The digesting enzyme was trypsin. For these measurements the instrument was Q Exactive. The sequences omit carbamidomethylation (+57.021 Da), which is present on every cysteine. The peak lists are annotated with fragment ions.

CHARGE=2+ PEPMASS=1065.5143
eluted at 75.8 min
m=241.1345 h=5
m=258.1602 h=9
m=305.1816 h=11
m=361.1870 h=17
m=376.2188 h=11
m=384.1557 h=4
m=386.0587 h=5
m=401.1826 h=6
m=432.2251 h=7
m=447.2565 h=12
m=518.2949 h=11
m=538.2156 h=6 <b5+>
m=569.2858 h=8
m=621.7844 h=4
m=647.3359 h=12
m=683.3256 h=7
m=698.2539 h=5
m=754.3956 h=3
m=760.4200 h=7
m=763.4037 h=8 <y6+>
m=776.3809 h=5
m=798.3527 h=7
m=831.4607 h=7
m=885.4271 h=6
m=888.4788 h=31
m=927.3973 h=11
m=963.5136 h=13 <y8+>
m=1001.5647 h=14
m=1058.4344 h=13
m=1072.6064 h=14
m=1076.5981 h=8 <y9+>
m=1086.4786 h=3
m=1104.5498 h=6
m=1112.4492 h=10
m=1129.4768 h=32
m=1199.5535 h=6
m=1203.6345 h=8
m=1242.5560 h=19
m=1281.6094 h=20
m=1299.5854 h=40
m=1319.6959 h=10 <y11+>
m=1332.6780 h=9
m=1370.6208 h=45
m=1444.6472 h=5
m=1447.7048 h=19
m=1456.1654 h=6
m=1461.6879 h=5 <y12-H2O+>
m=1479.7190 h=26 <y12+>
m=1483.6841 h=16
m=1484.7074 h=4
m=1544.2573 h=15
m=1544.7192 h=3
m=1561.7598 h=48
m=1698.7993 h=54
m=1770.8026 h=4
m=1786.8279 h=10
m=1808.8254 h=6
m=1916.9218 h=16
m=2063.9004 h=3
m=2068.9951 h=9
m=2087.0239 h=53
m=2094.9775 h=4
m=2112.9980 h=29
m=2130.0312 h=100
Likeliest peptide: TAYSDICNELSICLTELK (prob. 0.90)
Modifications: only the fixed ones
Molecular formula: C90H148N22O33S2
Monoisotopic mass: 2129.0021 Da
Backbone bonds with an ion: 6 of 17
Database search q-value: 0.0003
Observed mass: 2129.014 Da
Order not shown by the fragments: T1-D5, N8-E9, S11-I12, C13-K18